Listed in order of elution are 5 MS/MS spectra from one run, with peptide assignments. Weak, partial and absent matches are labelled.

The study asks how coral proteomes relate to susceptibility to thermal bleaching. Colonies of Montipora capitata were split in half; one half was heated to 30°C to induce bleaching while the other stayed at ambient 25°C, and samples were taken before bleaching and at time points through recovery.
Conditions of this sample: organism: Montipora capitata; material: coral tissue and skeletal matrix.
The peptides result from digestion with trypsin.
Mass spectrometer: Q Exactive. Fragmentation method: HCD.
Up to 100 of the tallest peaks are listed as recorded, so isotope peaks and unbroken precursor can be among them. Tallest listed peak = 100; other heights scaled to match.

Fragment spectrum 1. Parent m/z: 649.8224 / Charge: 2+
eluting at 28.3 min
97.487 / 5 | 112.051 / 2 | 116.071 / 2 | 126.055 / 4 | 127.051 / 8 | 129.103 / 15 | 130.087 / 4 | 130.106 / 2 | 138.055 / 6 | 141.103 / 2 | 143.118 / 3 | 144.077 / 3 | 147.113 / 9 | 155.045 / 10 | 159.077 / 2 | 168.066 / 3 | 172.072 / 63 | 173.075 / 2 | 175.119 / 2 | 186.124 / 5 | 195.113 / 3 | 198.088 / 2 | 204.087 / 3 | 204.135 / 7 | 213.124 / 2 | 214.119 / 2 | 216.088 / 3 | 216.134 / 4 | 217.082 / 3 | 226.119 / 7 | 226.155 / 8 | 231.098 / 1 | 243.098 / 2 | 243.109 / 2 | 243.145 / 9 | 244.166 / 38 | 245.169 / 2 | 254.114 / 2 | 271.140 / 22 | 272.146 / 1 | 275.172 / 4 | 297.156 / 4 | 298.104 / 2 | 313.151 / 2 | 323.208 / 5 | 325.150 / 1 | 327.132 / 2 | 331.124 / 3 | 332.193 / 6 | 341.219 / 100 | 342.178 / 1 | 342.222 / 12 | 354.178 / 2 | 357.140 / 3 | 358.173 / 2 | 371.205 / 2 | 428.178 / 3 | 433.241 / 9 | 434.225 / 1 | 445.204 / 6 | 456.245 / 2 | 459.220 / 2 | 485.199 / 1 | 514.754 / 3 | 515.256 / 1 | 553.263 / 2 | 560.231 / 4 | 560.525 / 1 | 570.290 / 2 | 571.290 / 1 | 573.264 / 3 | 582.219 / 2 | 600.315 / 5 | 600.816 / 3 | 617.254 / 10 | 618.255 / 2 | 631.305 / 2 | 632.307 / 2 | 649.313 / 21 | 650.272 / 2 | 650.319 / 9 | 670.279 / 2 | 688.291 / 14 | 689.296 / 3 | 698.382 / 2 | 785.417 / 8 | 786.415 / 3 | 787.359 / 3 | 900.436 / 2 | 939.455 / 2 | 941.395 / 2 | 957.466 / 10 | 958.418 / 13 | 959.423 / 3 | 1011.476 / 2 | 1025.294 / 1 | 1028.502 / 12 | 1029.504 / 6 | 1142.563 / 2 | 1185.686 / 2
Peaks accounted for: 147.113 is y1+ | 244.166 is y2+ | 341.219 is y3+ | 456.245 is y4+ | 570.290 is y5+ | 698.382 is y6+ | 785.417 is y7+ | 900.436 is y8+ | 957.466 is y9+ | 1028.502 is y10+ | 514.754 is y10++ | 172.072 is b2+ | 271.140 is b3+ | 342.178 is b4+ | 958.418 is b10+ | 129.103 is y1-H2O+ | 130.087 is y1-NH3+ | 226.155 is y2-H2O+ | 323.208 is y3-H2O+ | 553.263 is y5-NH3+ | 939.455 is y9-H2O+ | 1011.476 is y10-NH3+ | 155.045 is b2-NH3+ | 254.114 is b3-NH3+ | 325.150 is b4-NH3+ | 941.395 is b10-NH3+ | 144.077 is a2+ | 243.145 is a3+ | 186.124 is internal NV-CO | 195.113 is internal PP | 214.119 is internal NV | 216.134 is internal SK | 327.132 is internal NDP | 331.124 is internal AGDS | 358.173 is internal KND | 445.204 is internal DSKN | 130.106 is y1-H2O+ 13C | 173.075 is b2+ 13C | 245.169 is y2+ 13C | 272.146 is b3+ 13C | 342.222 is y3+ 13C | 515.256 is y10++ 13C | 571.290 is y5+ 13C | 786.415 is y7+ 13C | 959.423 is b10+ 13C | 1029.504 is y10+ 13C
Candidate sequences:
1. GNVAGDSKNDPPK [high, 99%]
Calculated monoisotopic mass: 1297.6262 Da; Bond coverage: 11 of 12; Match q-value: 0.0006; Measured neutral mass: 1297.630 Da; Order not shown by the fragments: G1-N2

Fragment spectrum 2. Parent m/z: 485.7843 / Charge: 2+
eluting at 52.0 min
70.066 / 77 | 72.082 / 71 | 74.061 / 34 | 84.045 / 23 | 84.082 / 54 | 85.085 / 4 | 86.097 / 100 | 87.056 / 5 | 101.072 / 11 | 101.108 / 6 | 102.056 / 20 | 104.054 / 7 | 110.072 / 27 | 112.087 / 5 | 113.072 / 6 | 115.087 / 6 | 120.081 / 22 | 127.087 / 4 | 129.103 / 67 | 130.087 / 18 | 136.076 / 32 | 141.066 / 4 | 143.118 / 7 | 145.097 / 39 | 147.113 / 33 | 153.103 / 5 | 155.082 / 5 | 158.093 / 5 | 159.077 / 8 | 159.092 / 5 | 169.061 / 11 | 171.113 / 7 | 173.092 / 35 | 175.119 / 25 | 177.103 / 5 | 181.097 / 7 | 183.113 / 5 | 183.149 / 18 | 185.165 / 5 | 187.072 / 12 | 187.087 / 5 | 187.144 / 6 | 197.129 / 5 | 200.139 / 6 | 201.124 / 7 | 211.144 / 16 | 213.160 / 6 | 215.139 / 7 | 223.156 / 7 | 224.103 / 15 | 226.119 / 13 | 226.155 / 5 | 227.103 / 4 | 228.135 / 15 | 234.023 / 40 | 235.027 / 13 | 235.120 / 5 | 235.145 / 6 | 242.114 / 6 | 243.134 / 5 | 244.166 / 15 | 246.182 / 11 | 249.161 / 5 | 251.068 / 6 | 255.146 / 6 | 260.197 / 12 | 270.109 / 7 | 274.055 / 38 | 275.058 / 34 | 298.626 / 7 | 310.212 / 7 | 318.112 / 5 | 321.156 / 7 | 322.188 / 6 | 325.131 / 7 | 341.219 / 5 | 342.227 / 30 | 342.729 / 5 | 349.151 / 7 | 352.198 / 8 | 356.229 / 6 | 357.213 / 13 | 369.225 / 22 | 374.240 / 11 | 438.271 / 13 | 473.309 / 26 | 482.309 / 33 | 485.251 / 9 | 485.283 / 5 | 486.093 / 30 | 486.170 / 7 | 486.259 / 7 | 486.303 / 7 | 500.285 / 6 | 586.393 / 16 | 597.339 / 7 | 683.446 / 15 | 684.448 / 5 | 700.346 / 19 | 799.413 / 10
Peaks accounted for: 147.113 is y1+ | 246.182 is y2+ | 374.240 is y3+ | 473.309 is y4+ | 586.393 is y5+ | 683.446 is y6+ | 342.227 is y6++ | 187.072 is b2+ | 129.103 is y1-H2O+ | 130.087 is y1-NH3+ | 356.229 is y3-H2O+ | 357.213 is y3-NH3+ | 169.061 is b2-H2O+ | 270.109 is b3-H2O+ | 102.056 is a1+ | 159.077 is a2+ | 310.212 is internal PLV | 341.219 is internal LVQ | 438.271 is internal PLVQ | 70.066 is immonium P | 72.082 is immonium V | 74.061 is immonium T | 84.045 is immonium E-H2O | 84.082 is immonium K-NH3 | 86.097 is immonium L/I | 101.072 is immonium Q | 101.108 is immonium K | 85.085 is immonium K-NH3 13C | 342.729 is y6++ 13C | 684.448 is y6+ 13C
Candidate sequences:
1. EGTPLVQVK [high, 98%]
Calculated monoisotopic mass: 969.5495 Da; Bond coverage: 7 of 8; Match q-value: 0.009; Measured neutral mass: 969.554 Da; Order not shown by the fragments: E1-G2

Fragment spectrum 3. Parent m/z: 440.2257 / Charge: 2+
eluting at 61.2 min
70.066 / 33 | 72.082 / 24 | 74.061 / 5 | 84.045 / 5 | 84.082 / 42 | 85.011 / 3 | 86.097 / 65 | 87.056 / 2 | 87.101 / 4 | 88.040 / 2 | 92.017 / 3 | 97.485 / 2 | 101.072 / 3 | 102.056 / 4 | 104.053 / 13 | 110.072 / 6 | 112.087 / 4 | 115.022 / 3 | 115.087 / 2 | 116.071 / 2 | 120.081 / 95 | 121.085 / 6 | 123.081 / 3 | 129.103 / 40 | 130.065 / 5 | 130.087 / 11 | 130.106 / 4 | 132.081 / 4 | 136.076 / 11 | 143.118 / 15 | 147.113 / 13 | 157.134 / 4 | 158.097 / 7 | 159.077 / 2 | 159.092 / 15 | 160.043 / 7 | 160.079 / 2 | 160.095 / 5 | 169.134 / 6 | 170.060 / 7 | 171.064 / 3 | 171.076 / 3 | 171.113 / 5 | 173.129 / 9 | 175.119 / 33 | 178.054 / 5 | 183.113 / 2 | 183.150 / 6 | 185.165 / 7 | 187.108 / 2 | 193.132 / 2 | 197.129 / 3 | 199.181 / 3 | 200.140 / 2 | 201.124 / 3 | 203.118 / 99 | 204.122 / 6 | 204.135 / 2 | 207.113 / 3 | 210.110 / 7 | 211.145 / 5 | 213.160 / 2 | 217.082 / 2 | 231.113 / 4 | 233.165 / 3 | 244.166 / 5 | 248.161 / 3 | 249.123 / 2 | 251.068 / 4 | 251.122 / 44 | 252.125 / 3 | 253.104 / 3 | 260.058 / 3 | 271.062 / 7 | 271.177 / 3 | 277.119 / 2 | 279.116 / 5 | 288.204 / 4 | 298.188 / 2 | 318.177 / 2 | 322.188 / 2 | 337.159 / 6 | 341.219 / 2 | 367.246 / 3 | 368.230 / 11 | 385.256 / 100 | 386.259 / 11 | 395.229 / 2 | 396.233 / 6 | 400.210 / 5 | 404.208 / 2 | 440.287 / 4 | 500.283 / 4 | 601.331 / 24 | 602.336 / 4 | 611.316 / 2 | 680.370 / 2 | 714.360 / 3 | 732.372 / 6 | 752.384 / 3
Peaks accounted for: 175.119 is y1+ | 288.204 is y2+ | 385.256 is y3+ | 500.283 is y4+ | 601.331 is y5+ | 732.372 is y6+ | 279.116 is b2+ | 271.177 is y2-NH3+ | 367.246 is y3-H2O+ | 368.230 is y3-NH3+ | 714.360 is y6-H2O+ | 251.122 is a2+ | 183.150 is internal PI-CO | 211.145 is internal PI | 217.082 is internal TD | 70.066 is immonium P | 74.061 is immonium T | 86.097 is immonium L/I | 88.040 is immonium D | 104.053 is immonium M | 112.087 is immonium R-NH3 | 120.081 is immonium F | 87.101 is immonium L/I 13C | 121.085 is immonium F 13C | 252.125 is a2+ 13C | 386.259 is y3+ 13C | 602.336 is y5+ 13C
Candidate sequences:
1. FMTDPIR [fairly high, 95%]
Calculated monoisotopic mass: 878.4320 Da; Bond coverage: 6 of 6; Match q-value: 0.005; Measured neutral mass: 878.437 Da; Order not shown by the fragments: none

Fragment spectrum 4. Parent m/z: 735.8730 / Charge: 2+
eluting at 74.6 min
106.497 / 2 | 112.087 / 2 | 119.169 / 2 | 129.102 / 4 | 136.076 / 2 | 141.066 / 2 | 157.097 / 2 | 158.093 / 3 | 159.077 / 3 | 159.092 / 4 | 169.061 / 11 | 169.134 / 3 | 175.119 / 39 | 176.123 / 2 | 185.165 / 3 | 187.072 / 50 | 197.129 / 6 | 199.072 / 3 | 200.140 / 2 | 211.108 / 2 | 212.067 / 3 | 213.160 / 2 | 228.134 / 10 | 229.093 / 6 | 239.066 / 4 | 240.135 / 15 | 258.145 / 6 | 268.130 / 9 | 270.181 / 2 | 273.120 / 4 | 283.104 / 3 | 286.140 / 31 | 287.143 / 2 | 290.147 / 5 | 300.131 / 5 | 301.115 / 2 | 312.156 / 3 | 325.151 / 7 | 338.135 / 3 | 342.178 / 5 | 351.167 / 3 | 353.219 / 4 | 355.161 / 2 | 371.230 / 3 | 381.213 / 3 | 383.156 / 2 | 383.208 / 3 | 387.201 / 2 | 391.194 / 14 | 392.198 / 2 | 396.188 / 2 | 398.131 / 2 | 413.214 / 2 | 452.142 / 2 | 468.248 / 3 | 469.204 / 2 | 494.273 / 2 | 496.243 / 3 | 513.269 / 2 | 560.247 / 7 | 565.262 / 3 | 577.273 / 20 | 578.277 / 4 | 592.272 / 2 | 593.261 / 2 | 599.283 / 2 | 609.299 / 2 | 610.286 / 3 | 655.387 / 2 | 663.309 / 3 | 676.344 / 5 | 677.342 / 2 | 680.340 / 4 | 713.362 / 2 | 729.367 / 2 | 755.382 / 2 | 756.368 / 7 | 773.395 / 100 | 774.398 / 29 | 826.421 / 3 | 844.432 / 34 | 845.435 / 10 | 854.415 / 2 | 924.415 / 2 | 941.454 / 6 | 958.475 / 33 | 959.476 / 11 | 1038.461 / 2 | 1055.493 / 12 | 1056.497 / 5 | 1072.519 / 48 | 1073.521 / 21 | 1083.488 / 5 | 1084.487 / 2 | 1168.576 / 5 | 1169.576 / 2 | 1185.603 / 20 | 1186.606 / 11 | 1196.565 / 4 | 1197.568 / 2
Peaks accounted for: -
Candidate sequences: not identified
Measured neutral mass: 1469.731 Da

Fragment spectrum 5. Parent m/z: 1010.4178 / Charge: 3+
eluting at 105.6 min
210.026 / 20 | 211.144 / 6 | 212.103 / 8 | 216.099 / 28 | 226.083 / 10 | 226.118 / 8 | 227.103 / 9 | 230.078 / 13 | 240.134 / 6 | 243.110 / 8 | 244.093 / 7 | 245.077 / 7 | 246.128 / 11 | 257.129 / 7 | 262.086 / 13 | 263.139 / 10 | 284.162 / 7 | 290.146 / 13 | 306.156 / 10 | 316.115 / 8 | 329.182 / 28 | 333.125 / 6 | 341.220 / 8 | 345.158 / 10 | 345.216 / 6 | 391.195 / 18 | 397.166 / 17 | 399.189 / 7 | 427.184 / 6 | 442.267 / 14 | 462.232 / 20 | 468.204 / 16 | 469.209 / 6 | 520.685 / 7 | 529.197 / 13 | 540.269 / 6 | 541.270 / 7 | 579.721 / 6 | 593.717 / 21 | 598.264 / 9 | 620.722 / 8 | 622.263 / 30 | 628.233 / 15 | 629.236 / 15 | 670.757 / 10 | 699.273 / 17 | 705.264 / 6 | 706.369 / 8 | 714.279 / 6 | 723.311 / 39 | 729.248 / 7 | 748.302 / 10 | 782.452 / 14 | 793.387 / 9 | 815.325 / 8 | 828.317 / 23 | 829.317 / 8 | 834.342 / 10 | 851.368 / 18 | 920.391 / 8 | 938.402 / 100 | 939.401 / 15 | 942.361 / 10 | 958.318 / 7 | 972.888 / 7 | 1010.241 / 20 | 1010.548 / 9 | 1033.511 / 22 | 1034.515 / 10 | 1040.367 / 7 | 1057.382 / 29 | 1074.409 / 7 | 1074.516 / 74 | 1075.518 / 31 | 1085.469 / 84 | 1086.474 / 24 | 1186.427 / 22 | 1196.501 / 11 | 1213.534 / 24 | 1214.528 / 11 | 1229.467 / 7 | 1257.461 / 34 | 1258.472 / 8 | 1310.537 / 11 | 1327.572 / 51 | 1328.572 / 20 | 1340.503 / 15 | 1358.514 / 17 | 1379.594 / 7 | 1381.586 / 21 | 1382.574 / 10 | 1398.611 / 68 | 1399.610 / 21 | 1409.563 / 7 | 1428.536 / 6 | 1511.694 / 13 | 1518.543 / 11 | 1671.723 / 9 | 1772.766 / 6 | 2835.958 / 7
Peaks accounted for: -
Candidate sequences: not identified
Measured neutral mass: 3028.232 Da